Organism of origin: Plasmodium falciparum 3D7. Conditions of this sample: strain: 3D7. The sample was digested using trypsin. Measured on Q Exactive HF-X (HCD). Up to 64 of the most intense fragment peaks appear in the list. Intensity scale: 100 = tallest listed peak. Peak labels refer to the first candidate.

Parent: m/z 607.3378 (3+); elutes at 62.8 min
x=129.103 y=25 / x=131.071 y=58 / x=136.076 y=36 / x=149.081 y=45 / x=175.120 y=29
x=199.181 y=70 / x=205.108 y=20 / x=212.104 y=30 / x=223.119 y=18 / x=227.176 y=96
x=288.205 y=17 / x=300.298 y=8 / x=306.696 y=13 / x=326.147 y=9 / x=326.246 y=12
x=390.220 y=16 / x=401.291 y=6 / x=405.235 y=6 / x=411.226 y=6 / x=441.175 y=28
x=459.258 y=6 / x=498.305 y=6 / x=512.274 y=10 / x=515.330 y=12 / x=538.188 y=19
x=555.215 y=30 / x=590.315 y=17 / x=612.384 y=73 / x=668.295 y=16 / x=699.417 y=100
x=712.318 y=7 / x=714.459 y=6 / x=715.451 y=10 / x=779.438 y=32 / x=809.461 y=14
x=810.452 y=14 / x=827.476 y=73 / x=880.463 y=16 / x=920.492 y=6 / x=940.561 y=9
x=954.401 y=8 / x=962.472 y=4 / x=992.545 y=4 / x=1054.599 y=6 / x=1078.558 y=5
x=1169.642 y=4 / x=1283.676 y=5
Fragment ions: y1 = 175.120 | a2 = 199.181 | internal PN = 212.104 | b2 = 227.176 | y2 = 288.205 | y5^2 = 306.696 | internal PNN = 326.147 | b3 = 326.246 | y3 = 401.291 | y7-18^2 = 405.235 | internal PNND = 441.175 | y4-17 = 498.305 | y4 = 515.330 | internal PNNDN = 555.215 | y5 = 612.384 | y6 = 699.417 | y7-18 = 809.461 | y7-17 = 810.452 | y7 = 827.476 | b8 = 880.463 | y8 = 940.561 | y9 = 1054.599 | y10 = 1169.642 | y11 = 1283.676
Ranking: {"ILVPNNDNIQSPNIIR": "near certain, 99%"}
Modified residues: none
Molecular formula: C79H134N24O25
Matched intensity: 64%
Bonds covered: 13 of 15
Protein match: Pv-fam-g protein (PF3D7_1455300, Q8IKS5)
Taxon: Plasmodium falciparum
Precursor neutral mass: 1818.992 Da